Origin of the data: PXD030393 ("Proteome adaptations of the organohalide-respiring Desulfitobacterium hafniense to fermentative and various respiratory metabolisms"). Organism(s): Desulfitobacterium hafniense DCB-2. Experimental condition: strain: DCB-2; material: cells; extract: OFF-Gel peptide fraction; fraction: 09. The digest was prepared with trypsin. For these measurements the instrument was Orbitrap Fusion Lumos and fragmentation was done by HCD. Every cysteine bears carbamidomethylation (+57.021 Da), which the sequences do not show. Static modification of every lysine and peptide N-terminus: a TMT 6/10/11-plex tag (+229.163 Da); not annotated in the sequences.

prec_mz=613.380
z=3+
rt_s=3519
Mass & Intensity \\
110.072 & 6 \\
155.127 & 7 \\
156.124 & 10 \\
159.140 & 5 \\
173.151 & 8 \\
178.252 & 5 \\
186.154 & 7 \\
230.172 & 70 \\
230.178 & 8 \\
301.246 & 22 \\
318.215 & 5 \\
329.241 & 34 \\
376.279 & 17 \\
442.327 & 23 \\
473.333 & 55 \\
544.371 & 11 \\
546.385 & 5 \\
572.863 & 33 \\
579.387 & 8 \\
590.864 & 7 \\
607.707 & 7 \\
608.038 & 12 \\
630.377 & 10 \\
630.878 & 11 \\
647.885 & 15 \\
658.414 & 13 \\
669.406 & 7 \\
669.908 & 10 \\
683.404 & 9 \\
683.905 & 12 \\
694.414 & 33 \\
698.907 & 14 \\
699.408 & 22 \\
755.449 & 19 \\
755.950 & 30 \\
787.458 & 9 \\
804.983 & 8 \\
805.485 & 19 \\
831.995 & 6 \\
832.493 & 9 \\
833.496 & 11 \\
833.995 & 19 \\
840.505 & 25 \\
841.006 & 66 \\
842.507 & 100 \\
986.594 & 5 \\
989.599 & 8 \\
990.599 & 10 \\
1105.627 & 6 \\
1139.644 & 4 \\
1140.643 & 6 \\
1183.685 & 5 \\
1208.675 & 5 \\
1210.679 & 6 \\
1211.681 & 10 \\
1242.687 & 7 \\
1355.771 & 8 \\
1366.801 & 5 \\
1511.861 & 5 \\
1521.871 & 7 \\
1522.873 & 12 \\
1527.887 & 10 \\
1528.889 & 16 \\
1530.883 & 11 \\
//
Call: VLHDKENAPK
P(correct): 0.99
PTMs: only the fixed ones | Chemical formula: C74[13C]12H143N18[15N]3O22 | Theoretical neutral mass: 1837.1030 Da | Explained intensity: 51% | Bond coverage: 9 of 9 | Source protein: nitrite reductase (cytochrome; ammonia-forming) (Dhaf_4234, B8FUH1) | Location: 424-433
Interpreted peaks:
immonium H: 110.07
tag ion: 230.17
a1: 301.25
b1: 329.24
y1: 376.28
b2: 442.33
y2: 473.33
y3: 544.37
y6^2: 572.86
b3: 579.39
b6^2: 590.86
parent-NH3^3: 607.71
parent-NH3^3 isotope: 608.04
y7^2: 630.38
y7^2 isotope: 630.88
b7^2: 647.89
y4: 658.41
b8^2: 683.40
b8^2 isotope: 683.91
b4: 694.41
y8^2: 698.91
y8^2 isotope: 699.41
y9^2: 755.45
y9^2 isotope: 755.95
y5: 787.46